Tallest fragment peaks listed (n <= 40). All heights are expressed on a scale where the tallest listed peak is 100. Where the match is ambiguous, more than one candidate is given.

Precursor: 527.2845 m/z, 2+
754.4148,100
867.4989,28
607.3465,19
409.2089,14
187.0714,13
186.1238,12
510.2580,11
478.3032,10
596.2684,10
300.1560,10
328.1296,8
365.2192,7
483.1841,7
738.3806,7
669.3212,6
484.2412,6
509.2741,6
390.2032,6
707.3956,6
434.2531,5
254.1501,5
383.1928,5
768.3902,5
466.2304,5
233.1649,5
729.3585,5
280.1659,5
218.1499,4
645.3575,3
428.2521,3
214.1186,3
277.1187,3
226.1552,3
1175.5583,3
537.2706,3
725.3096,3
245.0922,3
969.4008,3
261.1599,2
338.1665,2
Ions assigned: 218.1499 -> y2+ +AK, 365.2192 -> y3+ +F, 478.3032 -> y4+ +L, 607.3465 -> y5+ +E, 754.4148 -> y6+ +F, 867.4989 -> y7+ +I, 434.2531 -> y7++, 187.0714 -> b2+ +DA, 300.1560 -> b3+ +I, 233.1649 -> int(IF-CO), 261.1599 -> int(IF), 277.1187 -> int(FE), 390.2032 -> int(IFE), 537.2706 -> int(FELF)
Match: DAIFELFAK
Confidence: high, 99%
Elemental formula: C51H76N10O14; Error: +0.2 ppm; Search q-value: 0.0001; Protein: Nuclear localization sequence-binding protein (NSR1, P27476); Protein positions: 281-289; Measured neutral mass: 1052.554 Da; Order taken from the database: D1-A2, A8-K9

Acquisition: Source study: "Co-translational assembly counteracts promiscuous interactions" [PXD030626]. organism=Saccharomyces cerevisiae. The sample: material: affinity pull-down eluate. The peptides come from proteins digested with trypsin. Measured on Orbitrap Fusion Lumos. These are deconvoluted peaks, so an ion of higher charge, the precursor included, can appear at its 1+ m/z.